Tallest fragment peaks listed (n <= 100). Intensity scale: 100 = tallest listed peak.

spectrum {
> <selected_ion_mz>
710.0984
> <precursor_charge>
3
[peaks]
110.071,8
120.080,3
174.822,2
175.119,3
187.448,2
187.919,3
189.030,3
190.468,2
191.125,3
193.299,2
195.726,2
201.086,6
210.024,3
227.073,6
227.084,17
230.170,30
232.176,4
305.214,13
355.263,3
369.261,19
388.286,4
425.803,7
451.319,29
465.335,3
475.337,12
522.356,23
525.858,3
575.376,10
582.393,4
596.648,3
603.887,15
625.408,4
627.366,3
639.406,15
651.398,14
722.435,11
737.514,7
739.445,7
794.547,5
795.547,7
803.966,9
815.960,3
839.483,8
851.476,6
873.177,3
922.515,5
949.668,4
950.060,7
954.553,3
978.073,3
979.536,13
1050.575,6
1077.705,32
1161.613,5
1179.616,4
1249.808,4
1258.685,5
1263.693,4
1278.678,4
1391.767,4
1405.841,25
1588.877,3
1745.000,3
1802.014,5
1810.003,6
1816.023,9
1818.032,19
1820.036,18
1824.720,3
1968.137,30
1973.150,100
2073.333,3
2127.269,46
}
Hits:
#1 [TMTpro]-K[TMTpro]LVEAGAEAEAK[TMTpro]	99%
PTMs: a TMTpro tag on the N-terminus, a TMTpro tag on K1 and a TMTpro tag on K12
Calculated mass: 2127.2721 Da
Error: +0.6 ppm
Backbone bonds with an ion: 11 of 11
Order not shown by the fragments: none
Peak annotations:
451.32  y_1
522.36  y_2
369.26  b_1 2+
639.41  b_7 2+
603.89  b_6 2+
651.40  y_3
979.54  y_7
305.21  whole tag
475.34  b_3 2+
722.44  y_4
575.38  b_5 2+
803.97  b_10 2+
839.48  b_11 2+
739.45  b_9 2+
425.80  b_2 2+
737.51  b_1
851.48  y_5
1050.58  y_8
922.52  y_6
1161.61  y_9-H2O
949.67  b_3
1179.62  y_9
1278.68  y_10
1391.77  y_11

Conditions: Cleavage enzyme: trypsin. Acquisition instrument: Orbitrap Exploris 480. Peaks come from MaxQuant's processed lists, in which most multiply charged fragments are given as 1+.